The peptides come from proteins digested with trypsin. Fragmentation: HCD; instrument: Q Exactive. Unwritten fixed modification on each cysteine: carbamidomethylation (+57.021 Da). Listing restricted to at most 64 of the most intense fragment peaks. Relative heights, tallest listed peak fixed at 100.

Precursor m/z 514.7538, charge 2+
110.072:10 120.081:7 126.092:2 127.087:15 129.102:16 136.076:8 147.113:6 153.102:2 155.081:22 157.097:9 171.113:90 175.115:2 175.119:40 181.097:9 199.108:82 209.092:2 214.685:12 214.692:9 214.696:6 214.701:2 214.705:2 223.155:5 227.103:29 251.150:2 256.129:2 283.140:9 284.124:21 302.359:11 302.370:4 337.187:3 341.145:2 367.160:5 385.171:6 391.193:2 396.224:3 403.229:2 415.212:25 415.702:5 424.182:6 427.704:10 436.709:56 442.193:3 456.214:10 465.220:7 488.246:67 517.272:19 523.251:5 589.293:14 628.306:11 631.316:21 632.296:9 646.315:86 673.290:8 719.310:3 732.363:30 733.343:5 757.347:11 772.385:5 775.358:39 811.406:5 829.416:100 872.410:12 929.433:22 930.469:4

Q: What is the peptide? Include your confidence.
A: VGPEGTPSER (prob. 99%)

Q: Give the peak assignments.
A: 129.102 a2, 157.097 b2, 175.119 y1, 256.129 internal GTP, 284.124 internal GPE, 341.145 internal GPEG, 385.171 internal PEGT, 391.193 y3, 427.704 y8-H2O^2+, 436.709 y8^2+, 456.214 y9-H2O^2+, 465.220 y9^2+, 488.246 y4, 523.251 b6-H2O, 589.293 y5, 628.306 y6-H2O, 646.315 y6, 757.347 y7-H2O, 775.358 y7, 872.410 y8, 929.433 y9

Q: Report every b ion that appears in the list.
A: b2.

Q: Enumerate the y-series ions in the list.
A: y1, y3, y4, y5, y6, y7, y8 and y9.

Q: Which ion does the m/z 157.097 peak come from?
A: The peak at m/z 157.097 comes from b2, that is, the first 2 residues (VG), charge 1+.

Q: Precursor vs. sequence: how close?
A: theoretical_mz=514.7540; error=-0.4 ppm.